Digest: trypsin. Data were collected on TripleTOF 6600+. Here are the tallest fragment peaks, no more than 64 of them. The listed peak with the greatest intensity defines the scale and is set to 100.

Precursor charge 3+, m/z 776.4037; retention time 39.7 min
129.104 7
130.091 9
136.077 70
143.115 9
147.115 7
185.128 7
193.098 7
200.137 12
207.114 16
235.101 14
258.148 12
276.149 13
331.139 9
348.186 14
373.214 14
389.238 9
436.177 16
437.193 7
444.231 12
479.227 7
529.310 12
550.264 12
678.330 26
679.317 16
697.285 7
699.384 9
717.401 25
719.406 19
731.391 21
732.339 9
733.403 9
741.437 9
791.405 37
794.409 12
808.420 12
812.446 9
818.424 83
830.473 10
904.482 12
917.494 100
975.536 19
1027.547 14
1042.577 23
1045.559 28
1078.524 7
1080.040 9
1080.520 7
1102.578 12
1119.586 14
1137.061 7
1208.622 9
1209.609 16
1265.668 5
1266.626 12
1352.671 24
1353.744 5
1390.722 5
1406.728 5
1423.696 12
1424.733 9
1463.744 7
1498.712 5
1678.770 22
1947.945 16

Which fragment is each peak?
917.494,y8
818.424,y7
136.077,imm(Y)
791.405,b7
1045.559,y9
678.330,b6
1352.671,y12
731.391,y6
975.536,b9
207.114,a2
348.186,b3
1027.547,y9-H2O
1119.586,b11
1423.696,y13
258.148,y2-H2O
550.264,b5
904.482,b8
1102.578,b11-NH3
389.238,y3
1208.622,y10
147.115,y1
185.128,int AI
479.227,b4

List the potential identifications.
YAIMAQLLASGYQVSDNLIEK
Probability: 99%

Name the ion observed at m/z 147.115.
Assignment for m/z 147.115: y1, i.e. the last residue (K), charge 1+.